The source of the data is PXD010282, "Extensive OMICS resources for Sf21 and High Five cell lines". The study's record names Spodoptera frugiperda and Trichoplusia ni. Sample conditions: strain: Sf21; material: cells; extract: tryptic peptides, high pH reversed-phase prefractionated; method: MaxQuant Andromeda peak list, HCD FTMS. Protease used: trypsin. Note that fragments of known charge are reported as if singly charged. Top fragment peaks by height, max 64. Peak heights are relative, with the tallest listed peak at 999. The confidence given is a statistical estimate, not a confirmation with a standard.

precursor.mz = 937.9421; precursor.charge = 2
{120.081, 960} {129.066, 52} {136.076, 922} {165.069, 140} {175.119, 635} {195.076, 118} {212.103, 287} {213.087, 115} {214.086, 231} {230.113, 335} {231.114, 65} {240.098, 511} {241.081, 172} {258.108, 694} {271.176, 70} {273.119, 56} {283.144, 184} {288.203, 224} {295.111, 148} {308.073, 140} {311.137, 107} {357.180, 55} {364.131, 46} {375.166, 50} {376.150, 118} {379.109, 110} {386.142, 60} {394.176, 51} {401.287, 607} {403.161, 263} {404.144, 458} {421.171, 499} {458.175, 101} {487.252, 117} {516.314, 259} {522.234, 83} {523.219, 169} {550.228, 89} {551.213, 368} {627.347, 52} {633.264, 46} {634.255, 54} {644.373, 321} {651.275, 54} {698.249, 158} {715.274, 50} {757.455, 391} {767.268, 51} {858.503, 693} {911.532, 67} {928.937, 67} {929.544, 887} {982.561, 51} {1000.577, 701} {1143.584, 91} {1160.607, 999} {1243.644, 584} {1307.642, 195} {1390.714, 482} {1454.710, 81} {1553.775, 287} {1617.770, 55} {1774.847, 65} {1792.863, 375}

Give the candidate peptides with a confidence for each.
QEYFM(ox)C(cam)AATLQDIIR - secure, 99%

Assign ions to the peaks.
imm(F) = 120.08 | imm(Y) = 136.08 | y1 = 175.12 | a2 = 230.11 | a2 isotope = 231.11 | b2-H2O = 240.10 | b2-NH3 = 241.08 | b2 = 258.11 | y2-NH3 = 271.18 | int. YF-CO = 283.14 | y2 = 288.20 | int. FM(ox) = 295.11 | int. M(ox)C(cam) = 308.07 | int. YF = 311.14 | int. M(ox)C(cam)A = 379.11 | y3 = 401.29 | b3-H2O = 403.16 | b3-NH3 = 404.14 | b3 = 421.17 | int. YFM(ox) = 458.18 | y4 = 516.31 | b4-H2O = 550.23 | b4-NH3 = 551.21 | y5-NH3 = 627.35 | y5 = 644.37 | b5-CH4SO = 651.28 | b5-NH3 = 698.25 | b5 = 715.27 | y6 = 757.46 | y7 = 858.50 | y8-H2O = 911.53 | precursor-H2O^2+ = 928.94 | y8 = 929.54 | y9-H2O = 982.56 | y9 = 1000.58 | y10-NH3 = 1143.58 | y10 = 1160.61 | y11-CH4SO = 1243.64 | y11 = 1307.64 | y12-CH4SO = 1390.71 | y12 = 1454.71 | y13-CH4SO = 1553.78 | y13 = 1617.77